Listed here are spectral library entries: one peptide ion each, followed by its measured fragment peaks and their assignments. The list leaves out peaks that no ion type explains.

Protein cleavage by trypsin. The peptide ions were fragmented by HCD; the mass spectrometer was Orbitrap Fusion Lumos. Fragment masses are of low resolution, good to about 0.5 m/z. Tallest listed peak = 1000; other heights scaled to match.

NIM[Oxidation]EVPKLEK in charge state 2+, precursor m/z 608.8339
• 200.2 → 927 a2+
• 228.2 → 254 b2+
• 258.1 → 53 y2-H2O+
• 276.2 → 82 y2+
• 358.2 → 73 b3-NH3+
• 375.2 → 130 b3+
• 389.3 → 113 y3+
• 486.3 → 83 b4-H2O+ or y8-H2O++
• 495.4 → 442 y8++
• 504.2 → 191 b4+
• 505.3 → 42 b4+ isotope
• 517.4 → 49 y4+
• 552.0 → 259 y9++
• 586.4 → 43 b5-NH3+
• 596.5 → 81 y5-H2O+
• 603.3 → 79 b5+
• 614.4 → 1000 y5+
• 615.4 → 292 y5+ isotope
• 713.5 → 250 y6+
• 714.5 → 135 y6+ isotope
• 824.5 → 99 y7-H2O+
• 842.5 → 435 y7+
• 843.5 → 224 y7+ isotope
• 971.6 → 43 y8-H2O+
• 989.6 → 769 y8+
• 990.6 → 420 y8+ isotope
Certainty: 99%

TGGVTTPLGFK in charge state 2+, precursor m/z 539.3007
• 159.0 → 162 b2+
• 198.1 → 23 b3-H2O+
• 216.1 → 398 b3+
• 287.2 → 284 a4+
• 294.3 → 31 y2+
• 297.2 → 28 b4-H2O+
• 315.2 → 89 b4+
• 351.2 → 96 y3+
• 352.1 → 28 y3+ isotope
• 398.2 → 39 b5-H2O+
• 416.2 → 39 b5+
• 464.4 → 38 y4+
• 543.3 → 24 y5-H2O+
• 561.4 → 484 y5+
• 562.4 → 149 y5+ isotope
• 644.4 → 29 y6-H2O+
• 662.4 → 226 y6+
• 663.4 → 91 y6+ isotope
• 727.4 → 30 b8+
• 745.5 → 50 y7-H2O+
• 763.5 → 1000 y7+
• 764.5 → 459 y7+ isotope
• 862.6 → 95 y8+
• 863.5 → 61 y8+ isotope
• 919.6 → 310 y9+
• 920.5 → 180 y9+ isotope
• 976.6 → 169 y10+
• 977.7 → 97 y10+ isotope
Certainty: 99%

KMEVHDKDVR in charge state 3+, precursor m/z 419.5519
• 175.2 → 150 y1+
• 260.2 → 55 b2+
• 274.2 → 1000 y2+
• 304.4 → 95 b5-H2O++
• 385.3 → 364 y6++
• 389.2 → 92 b3+ or y3+
• 434.8 → 168 y7++ or b7++
• 488.4 → 61 b4+
• 499.4 → 97 y8++ or y4-H2O+
• 517.4 → 162 y4+
• 565.0 → 829 y9++
• 632.4 → 276 y5+
• 633.4 → 125 y5+ isotope
• 769.5 → 300 y6+
• 770.5 → 105 y6+ isotope
Certainty: 99%

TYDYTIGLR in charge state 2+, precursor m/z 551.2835
• 175.2 → 58 y1+
• 237.1 → 755 a2+
• 265.1 → 109 b2+
• 288.2 → 23 y2+
• 327.2 → 21 y3-H2O+
• 345.3 → 96 y3+
• 362.2 → 39 b3-H2O+
• 380.2 → 129 b3+
• 381.2 → 29 b3+ isotope
• 440.3 → 20 y4-H2O+
• 458.3 → 107 y4+
• 459.3 → 30 y4+ isotope
• 559.4 → 195 y5+
• 560.4 → 60 y5+ isotope
• 644.4 → 206 b5+
• 645.4 → 71 b5+ isotope
• 704.5 → 15 y6-H2O+
• 722.5 → 316 y6+
• 723.5 → 129 y6+ isotope
• 757.5 → 42 b6+
• 758.4 → 16 b6+ isotope
• 814.6 → 66 b7+
• 815.5 → 36 b7+ isotope
• 819.5 → 39 y7-H2O+
• 820.5 → 40 y7-NH3+
• 837.5 → 1000 y7+
• 838.5 → 453 y7+ isotope
• 1000.6 → 71 y8+
• 1001.6 → 42 y8+ isotope
Certainty: 99%

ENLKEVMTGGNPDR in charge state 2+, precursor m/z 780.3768
• 175.2 → 156 y1+
• 226.0 → 71 b2-H2O+
• 244.1 → 271 b2+
• 339.2 → 75 b3-H2O+
• 357.2 → 146 b3+
• 387.2 → 96 y3+
• 501.2 → 63 y4+
• 596.3 → 243 b5-H2O+
• 614.4 → 167 b5+
• 615.3 → 318 y6+
• 658.8 → 185 y12++
• 695.5 → 66 b6-H2O+
• 713.4 → 138 b6+
• 716.4 → 574 y7+
• 717.4 → 149 y7+ isotope
• 771.6 → 422 prec-H2O++
• 844.4 → 64 b7+
• 847.4 → 562 y8+
• 848.3 → 183 y8+ isotope
• 946.5 → 766 y9+
• 947.5 → 363 y9+ isotope
• 1075.5 → 1000 y10+
• 1076.5 → 469 y10+ isotope
• 1203.6 → 382 y11+
• 1204.6 → 112 y11+ isotope
Certainty: 99%